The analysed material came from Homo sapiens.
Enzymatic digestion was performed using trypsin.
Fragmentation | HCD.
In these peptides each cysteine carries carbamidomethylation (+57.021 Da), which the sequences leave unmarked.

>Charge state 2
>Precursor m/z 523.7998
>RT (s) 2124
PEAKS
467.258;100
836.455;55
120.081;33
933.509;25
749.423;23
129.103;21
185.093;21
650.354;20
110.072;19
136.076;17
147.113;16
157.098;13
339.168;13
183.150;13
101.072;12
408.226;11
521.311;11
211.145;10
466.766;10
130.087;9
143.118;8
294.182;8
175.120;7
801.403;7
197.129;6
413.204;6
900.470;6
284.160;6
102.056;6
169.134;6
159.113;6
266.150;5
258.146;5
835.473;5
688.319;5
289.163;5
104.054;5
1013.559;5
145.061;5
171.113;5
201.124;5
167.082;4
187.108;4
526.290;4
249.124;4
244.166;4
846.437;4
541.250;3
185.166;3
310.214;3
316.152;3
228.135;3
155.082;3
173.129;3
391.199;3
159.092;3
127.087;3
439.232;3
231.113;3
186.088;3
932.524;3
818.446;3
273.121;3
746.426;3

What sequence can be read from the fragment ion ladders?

The precursor ion (m/z 523.7998, charge 2+) has a neutral mass of 1045.585 Da.

For the y series, read from the C-terminus and start from water plus a proton (19.018):
y1 147.113: +128.095 = K
y2 294.182: +147.069 = F
y3 408.226: +114.044 = N
y4 521.311: +113.085 = L/I
y5 650.354: +129.043 = maybe E
y6 749.423: +99.069 = V
y7 836.455: +87.032 = S
y8 933.509: +97.054 = P
Interval from the last y ion to the full peptide (MH+): 113.08 = L/I

Reading from the N-terminal end, the b series starts at a proton (1.007):
b2 211.145: +210.138 = a gap that may be L/I + P (this step gives no order)
b(n) 526.290: +315.145 = a gap, left open

Result: LPSV<gap 129.043>LNFK, incomplete where a mass is shown. L stands for leucine or isoleucine, which have the same mass.

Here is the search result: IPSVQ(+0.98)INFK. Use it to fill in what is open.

129.043 = Q(+0.98) (calculated 129.043)
The peptide's calculated mass is 1045.581 Da.

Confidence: secure, 99%
Fragment matches: immonium F at 120.081, y1-H2O at 129.103, y1-NH3 at 130.087, y1 at 147.113, int. PS-CO at 157.098, int. SV-CO at 159.113, int. PS-H2O at 167.082, a2 at 183.150, int. PS at 185.093, int. SV at 187.108, b2 at 211.145, int. IN at 228.135, int. PSV-H2O at 266.150, int. PSV at 284.160, y2 at 294.182, int. SVQ(+0.98) at 316.152, y3-NH3 at 391.199, y3 at 408.226, int. PSVQ(+0.98) at 413.204, y8 2+ at 467.258, y4 at 521.311, b5 at 526.290, y5 at 650.354, y6 at 749.423, y7-H2O at 818.446, y7 at 836.455, y8 at 933.509